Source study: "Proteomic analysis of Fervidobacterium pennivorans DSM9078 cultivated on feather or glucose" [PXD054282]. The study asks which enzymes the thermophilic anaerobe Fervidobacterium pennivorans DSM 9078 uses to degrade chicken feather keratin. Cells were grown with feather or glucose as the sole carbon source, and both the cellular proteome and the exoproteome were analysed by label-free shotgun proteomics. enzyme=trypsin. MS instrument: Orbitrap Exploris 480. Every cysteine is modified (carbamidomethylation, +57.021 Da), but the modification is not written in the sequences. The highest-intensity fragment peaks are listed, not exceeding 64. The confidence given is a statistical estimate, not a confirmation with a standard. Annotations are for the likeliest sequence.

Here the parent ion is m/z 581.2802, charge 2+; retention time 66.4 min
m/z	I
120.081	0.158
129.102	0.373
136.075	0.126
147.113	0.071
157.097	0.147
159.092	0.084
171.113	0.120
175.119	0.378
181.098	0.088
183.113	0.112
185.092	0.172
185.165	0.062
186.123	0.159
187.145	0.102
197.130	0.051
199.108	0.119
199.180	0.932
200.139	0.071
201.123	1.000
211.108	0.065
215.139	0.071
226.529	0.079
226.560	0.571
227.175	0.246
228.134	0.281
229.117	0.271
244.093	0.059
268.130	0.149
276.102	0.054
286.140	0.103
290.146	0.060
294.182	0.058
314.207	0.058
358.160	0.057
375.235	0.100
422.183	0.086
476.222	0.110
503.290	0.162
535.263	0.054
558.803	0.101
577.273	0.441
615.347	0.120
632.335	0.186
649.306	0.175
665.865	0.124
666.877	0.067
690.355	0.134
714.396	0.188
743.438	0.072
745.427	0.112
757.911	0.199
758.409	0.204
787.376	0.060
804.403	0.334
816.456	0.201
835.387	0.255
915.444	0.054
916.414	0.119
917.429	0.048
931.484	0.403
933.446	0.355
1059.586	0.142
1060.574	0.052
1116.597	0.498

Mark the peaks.
a2 (201.123), y4 (577.273), y1 (175.119), y7 (933.446), y6 (804.403), b2 (229.117), y5 (690.355), y7-NH3 (916.414), y3 (476.222), imm. W (159.092), b2-H2O (211.108), y6-NH3 (787.376), y2 (290.146), b3 (358.160)

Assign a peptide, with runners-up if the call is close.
{"DLENITWDR": 0.99}